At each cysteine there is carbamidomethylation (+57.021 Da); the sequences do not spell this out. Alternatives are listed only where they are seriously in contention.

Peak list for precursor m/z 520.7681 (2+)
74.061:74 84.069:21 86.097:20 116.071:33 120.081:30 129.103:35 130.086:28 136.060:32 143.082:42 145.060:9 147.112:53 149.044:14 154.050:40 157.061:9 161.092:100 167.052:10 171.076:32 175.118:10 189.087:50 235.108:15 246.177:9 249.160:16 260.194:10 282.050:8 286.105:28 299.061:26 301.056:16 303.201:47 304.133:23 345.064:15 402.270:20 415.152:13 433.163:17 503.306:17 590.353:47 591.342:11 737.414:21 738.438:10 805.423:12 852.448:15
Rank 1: TSDFSTVGVK
Est. probability: 99%
Modifications: none | Formula: C45H73N11O17 | Theoretical neutral mass: 1039.5186 Da | Error: +2.9 ppm | Matched intensity: 58% | Bonds covered: 7 of 9 | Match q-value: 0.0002 | Source protein: Oligopeptide-binding protein AliB (aliB, P0A4G0) | Protein positions: 152-161 | Taxon: Streptococcus pneumoniae | Order not fixed by the main ion series: T1-S2, S5-T6
Assigned peaks: 147.112 [y1], 246.177 [y2], 303.201 [y3], 402.270 [y4], 590.353 [y6], 737.414 [y7], 852.448 [y8], 189.087 [b2], 129.103 [y1-H2O], 130.086 [y1-NH3], 171.076 [b2-H2O], 286.105 [b3-H2O], 74.061 [a1], 161.092 [a2], 235.108 [FS internal], 120.081 [immonium F]

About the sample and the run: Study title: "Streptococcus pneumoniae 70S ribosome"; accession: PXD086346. The sample comes from Streptococcus pneumoniae TIGR4. Experimental condition: strain: TIGR4; material: purified 70S ribosome; extract: in-gel trypsin digest, three gel slices. Digest: trypsin. Spectra from Q Exactive HF.